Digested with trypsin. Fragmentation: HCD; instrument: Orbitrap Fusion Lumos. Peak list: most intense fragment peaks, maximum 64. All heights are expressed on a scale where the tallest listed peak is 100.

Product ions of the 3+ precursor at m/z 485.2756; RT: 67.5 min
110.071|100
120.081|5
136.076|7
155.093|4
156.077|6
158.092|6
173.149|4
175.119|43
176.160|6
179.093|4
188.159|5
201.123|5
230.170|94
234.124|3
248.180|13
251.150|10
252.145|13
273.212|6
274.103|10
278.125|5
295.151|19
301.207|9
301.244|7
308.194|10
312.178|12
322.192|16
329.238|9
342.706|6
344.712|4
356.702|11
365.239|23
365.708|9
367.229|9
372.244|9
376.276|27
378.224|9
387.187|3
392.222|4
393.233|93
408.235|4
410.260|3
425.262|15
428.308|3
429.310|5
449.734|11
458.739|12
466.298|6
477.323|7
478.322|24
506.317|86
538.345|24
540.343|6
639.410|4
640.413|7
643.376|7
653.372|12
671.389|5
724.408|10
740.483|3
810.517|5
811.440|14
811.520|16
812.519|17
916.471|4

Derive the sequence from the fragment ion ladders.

Neutral mass 1452.805 Da (precursor m/z 485.2756, 3+).

Reading from the C-terminal end, the y series starts at water plus a proton (19.018):
y1 175.119: +156.101 = R
y2 312.178: +137.059 = H
y3 425.262: +113.084 = L/I
y4 538.345: +113.083 = L/I
y5 653.372: +115.027 = D
y6 724.408: +71.036 = A
y7 811.440: +87.032 = S
Beyond the last y ion, up to the whole peptide (MH+): 642.37 = residues left unassigned

Take a proton (1.007) as the start and read the b series from the N-terminus:
b1 393.233: +392.226 = Y with the terminal +229.16
b2 506.317: +113.084 = L/I
b3 643.376: +137.059 = H
b ion 916.471: +273.095 = possibly C(+57.02) + L/I, or S + W (order not shown)

The peptide (tmt)-YIHSADIIHR is the match, with a theoretical mass of 1452.804 Da. The steps do not tell L from I, so the letters chosen there are not shown by the ladders.

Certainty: 99%
Ion assignments:
110.07: H immonium
136.08: Y immonium
158.09: y1-NH3
175.12: y1
230.17: tag ion
251.15: IH internal
274.10: SAD internal
295.15: y2-NH3
312.18: y2
322.19: b3(2+)
356.70: b4-H2O(2+)
365.24: a1
365.71: b4(2+)
387.19: SADI internal
392.22: b5-H2O(2+)
393.23: b1
408.24: y3-NH3
425.26: y3
449.73: b6-H2O(2+)
458.74: b6(2+)
478.32: a2
506.32: b2
538.35: y4
643.38: b3
653.37: y5
724.41: y6
811.44: y7
916.47: b6